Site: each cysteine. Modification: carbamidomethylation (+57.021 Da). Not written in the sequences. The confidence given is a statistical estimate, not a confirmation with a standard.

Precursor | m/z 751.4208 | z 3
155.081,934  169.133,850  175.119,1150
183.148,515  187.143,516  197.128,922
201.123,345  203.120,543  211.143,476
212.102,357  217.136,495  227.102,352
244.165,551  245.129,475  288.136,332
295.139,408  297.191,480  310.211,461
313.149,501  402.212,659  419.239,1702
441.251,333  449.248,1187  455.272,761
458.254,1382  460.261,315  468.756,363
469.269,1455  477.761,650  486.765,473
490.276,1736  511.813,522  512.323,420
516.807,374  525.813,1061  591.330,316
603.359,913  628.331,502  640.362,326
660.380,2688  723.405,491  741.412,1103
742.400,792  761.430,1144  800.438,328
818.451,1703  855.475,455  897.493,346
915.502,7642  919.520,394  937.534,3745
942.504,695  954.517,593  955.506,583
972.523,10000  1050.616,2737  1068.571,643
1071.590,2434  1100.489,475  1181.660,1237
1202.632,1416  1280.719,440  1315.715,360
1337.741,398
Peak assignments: 175.119 [y1 +R], 419.239 [y3 +PF], 490.276 [y4 +A], 603.359 [y5 +L], 660.380 [y6 +G], 761.430 [y7 +T], 818.451 [y8 +G], 915.502 [y9 +P], 458.254 [y9++], 972.523 [y10 +G], 486.765 [y10++], 1071.590 [y11 +V], 1202.632 [y12 +M], 1315.715 [y13 +I], 211.143 [b2 +LP], 640.362 [b6], 741.412 [b7 +T], 937.534 [b9 +PV], 469.269 [b9++], 1050.616 [b10 +I], 525.813 [b10++], 1181.660 [b11 +M], 591.330 [b11++], 1280.719 [b12 +V], 1337.741 [b13 +G], 402.212 [y3-NH3], 800.438 [y8-H2O], 897.493 [y9-H2O], 449.248 [y9-H2O++], 954.517 [y10-H2O], 955.506 [y10-NH3], 477.761 [y10-H2O++], 197.128 [b4-NH3++], 723.405 [b7-H2O], 919.520 [b9-H2O], 460.261 [b9-H2O++], 516.807 [b10-H2O++], 183.148 [a2], 155.081 [internal-GP], 212.102 [internal-GPG], 217.136 [internal-IM-CO], 245.129 [internal-IM], 288.136 [internal-MVG], 297.191 [internal-PAK], 310.211 [internal-PVI], 313.149 [internal-GPGT], 441.251 [internal-PVIM], 628.331 [internal-PAKTET]
Match: LPAKTETPVIMVGPGTGLAPFR
Assignment confidence: 99%
Elemental formula: C103H170N26O28S; Error: +0.3 ppm; Backbone bonds with an ion: 15 of 21; Measured neutral mass: 2251.241 Da

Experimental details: Species listed for the study: Aedes aegypti and Dengue virus. Digested with trypsin.